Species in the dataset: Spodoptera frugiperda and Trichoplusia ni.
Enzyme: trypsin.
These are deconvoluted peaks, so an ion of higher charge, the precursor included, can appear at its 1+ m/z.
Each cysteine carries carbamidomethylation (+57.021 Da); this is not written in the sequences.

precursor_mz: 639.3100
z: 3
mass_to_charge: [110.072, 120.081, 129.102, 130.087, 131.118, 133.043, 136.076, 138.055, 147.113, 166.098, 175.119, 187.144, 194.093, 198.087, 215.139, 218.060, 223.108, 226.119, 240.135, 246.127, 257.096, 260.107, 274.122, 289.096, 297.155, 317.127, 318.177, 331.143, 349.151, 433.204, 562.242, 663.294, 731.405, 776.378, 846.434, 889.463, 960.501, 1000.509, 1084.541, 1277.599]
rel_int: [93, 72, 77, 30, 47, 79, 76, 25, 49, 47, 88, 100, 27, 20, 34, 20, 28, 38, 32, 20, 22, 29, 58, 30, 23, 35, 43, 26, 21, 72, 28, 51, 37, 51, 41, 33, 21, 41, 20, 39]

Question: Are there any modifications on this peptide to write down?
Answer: No.

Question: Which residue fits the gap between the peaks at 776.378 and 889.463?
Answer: The residue matching the gap of 113.085 is leucine or isoleucine (L/I), residue mass 113.084.

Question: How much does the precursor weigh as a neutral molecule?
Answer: 1914.908 Da, where the mass equals 3 times (m/z − 1.00728).

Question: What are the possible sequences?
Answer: YSNFKVGCALLTEDGNK
Confidence in the match: 0.99

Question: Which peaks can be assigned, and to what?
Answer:
120.081 → F immonium
129.102 → y1-H2O
130.087 → y1-NH3
133.043 → C(cam) immonium
136.076 → Y immonium
147.113 → y1
223.108 → a2
289.096 → int GCA
317.127 → int VGC
318.177 → y3
331.143 → int SNF-H2O
349.151 → int SNF
433.204 → y4
562.242 → y5
663.294 → y6
776.378 → y7
889.463 → y8
960.501 → y9

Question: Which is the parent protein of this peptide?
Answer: Cytidine deaminase (SFRICE_000978, A0A2H1WUZ4, Spodoptera frugiperda), residues 76 to 92; number of other genes with the same peptide: 1.

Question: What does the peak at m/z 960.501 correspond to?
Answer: That peak, m/z 960.501, is y9: the last 9 residues (ALLTEDGNK), charge 1+.

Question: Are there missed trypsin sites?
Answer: Cleavage did not occur after K5; the total is 1.

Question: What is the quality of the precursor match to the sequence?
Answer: Theoretical m/z 639.3121; mass error -3.3 ppm.